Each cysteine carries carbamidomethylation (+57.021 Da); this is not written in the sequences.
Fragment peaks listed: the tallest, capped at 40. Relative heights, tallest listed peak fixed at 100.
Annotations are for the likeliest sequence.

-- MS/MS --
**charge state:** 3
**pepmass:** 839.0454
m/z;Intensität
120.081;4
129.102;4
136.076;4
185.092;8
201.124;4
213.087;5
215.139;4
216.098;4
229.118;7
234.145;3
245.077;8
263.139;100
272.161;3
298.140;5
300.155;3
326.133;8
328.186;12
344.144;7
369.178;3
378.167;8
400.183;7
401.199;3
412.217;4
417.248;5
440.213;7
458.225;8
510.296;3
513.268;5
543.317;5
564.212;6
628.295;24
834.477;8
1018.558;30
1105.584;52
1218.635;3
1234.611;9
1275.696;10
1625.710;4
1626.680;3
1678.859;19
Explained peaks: 263.139: y2+ +PF; 378.167: y3+ +D; 245.077: b2+ +ED; 344.144: b3+ +V; 1625.710: b14+; 326.133: b3-H2O+; 216.098: internal-ASG; 400.183: internal-PSTN; 440.213: internal-NIDP; 513.268: internal-PSTNI; 628.295: internal-PSTNID; 120.081: imm F
Candidate: EDVASGSVHQGK[Biotin]GM[Oxidation]PSTNIDPF
Confidence: doubtful, 35%
Close rivals: something unlisted, leaning, 65%

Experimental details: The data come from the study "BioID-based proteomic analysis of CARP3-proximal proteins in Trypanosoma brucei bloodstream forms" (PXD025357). The sample analysed here came from Trypanosoma brucei. Experimental condition: material: cells; time: bloodstream form. The proteins had been digested by trypsin. The instrument used was Q Exactive. Fragment m/z values are singly charged equivalents where a charge could be assigned, and as recorded otherwise.